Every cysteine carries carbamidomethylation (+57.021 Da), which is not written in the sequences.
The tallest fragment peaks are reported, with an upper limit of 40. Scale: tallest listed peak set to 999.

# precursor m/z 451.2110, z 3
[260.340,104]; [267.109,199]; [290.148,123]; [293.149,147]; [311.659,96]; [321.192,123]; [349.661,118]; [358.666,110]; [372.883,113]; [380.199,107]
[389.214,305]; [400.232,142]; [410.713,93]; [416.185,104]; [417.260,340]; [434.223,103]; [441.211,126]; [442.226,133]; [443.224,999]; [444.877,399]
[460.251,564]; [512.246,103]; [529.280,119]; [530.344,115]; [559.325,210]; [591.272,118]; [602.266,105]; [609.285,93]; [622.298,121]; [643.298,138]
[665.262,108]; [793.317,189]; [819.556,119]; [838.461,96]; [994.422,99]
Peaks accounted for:
290.148 y2
389.214 y3
460.251 y4
559.325 y5
267.109 b2
665.262 b6
793.317 b7
443.224 y4-17
Assignment: EHPDEGQVAVDR, probability 99%
Calculated mass: 1350.6164 Da
Error: -3.9 ppm
Neutral mass: 1350.611 Da
Specificity: one end was not made by the enzyme
Order taken from the database: E1-H2, P3-G6, D11-R12

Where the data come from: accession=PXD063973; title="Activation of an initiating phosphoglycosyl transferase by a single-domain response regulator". Sample source (organism): Myxococcus xanthus DK 1622. Sample conditions: strain: DK1622 background; material: cells. Proteins were digested with trypsin. Recorded with HCD fragmentation (instrument: Orbitrap Exploris 480).